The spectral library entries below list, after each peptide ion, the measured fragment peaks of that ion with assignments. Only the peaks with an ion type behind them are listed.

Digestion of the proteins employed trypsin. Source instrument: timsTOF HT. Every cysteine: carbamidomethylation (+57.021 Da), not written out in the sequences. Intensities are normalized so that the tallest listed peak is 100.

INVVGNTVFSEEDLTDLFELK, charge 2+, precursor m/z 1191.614
327.207=5 b3
426.274=3 b4
536.307=6 y4
597.335=2 b6
649.393=7 y5
680.366=6 b7-H2O
681.351=3 b7-NH3
698.382=5 b7
944.524=2 b9
1183.102=4 p-NH3++
1222.615=2 y10
1438.696=3 y12
2056.012=5 y18
2155.081=9 y19
2382.214=100 p
Match confidence: 99%

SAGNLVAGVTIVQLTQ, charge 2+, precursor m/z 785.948
248.124=31 y2
330.141=13 b4
341.222=12 int. IVQ
343.197=17 y3-H2O
361.206=23 y3
415.233=11 a5
425.213=21 b5-H2O
426.198=29 b5-NH3
442.266=27 int. TIVQ
443.224=48 b5
489.267=52 y4
524.287=24 b6-H2O
525.266=31 b6-NH3
542.296=47 b6
588.335=45 y5
595.317=11 b7-H2O
596.306=19 b7-NH3
613.327=27 b7
652.338=16 b8-H2O
670.355=20 b8
701.415=11 y6
741.431=13 a9
751.412=17 b9-H2O
752.394=21 b9-NH3
769.421=100 b9
802.468=62 y7
852.459=26 b10-H2O
870.466=26 b10
883.524=19 y8-H2O
958.552=23 y9
965.546=48 b11-H2O
983.554=32 b11
1011.588=17 y10-H2O
1029.596=21 y10
1064.609=12 b12-H2O
1082.623=82 b12
1128.656=11 y11
1210.681=64 b13
1424.816=20 b15
Match confidence: 99%

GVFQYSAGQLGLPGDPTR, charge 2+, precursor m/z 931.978
276.136=3 int. FQ
304.168=2 b3
373.220=15 y3
432.227=4 b4
439.197=1 int. FQY
488.249=2 y4
545.268=3 y5
567.291=3 a5
578.262=3 b5-NH3
595.288=10 b5
642.322=100 y6
682.321=7 b6
735.347=5 b7-H2O
753.355=8 b7
755.404=8 y7
792.370=1 b8-H2O
810.375=2 b8
812.429=27 y8
920.422=2 b9-H2O
925.510=14 y9
938.436=7 b9
1033.514=1 b10-H2O
1036.537=1 y10-NH3
1051.522=9 b10
1053.570=2 y10
1108.545=5 b11
1110.591=17 y11
1181.625=6 y12
1203.610=4 b12-H2O
1221.625=16 b12
1268.657=10 y13
1431.721=7 y14
1541.780=3 y15-H2O
1559.785=6 y15
1706.855=11 y16
1862.945=39 p
Match confidence: 99%

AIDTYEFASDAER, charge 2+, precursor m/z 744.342
300.154=6 b3
383.192=15 b4-H2O
394.163=5 int. TYE
401.204=26 b4
490.224=12 y4
509.185=9 int. DTYE
536.269=14 a5
546.256=23 b5-H2O
564.266=9 b5
577.259=52 y5
648.293=45 y6
665.316=8 a6
675.300=8 b6-H2O
693.313=20 b6
795.361=90 y7
822.372=8 b7-H2O
840.378=9 b7
906.388=5 y8-H2O
924.407=100 y8
1069.447=4 y9-H2O
1087.470=48 y9
1188.517=16 y10
1285.528=14 y11-H2O
1303.537=25 y11
1487.661=26 p
Match confidence: 99%

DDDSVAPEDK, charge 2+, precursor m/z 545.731
231.064=3 b2
262.143=3 y2
328.075=4 b3-H2O
342.130=6 int. PED
346.089=16 b3
373.172=2 y3-H2O
391.184=2 y3
413.168=4 int. APED
415.111=21 b4-H2O
433.121=14 b4
470.229=3 y4-H2O
488.236=60 y4
504.195=4 a5
514.180=8 b5-H2O
532.186=6 b5
541.256=4 y5-H2O
559.273=100 y5
585.219=4 b6-H2O
603.227=6 b6
658.342=24 y6
745.373=32 y7
860.399=30 y8
Match confidence: 99%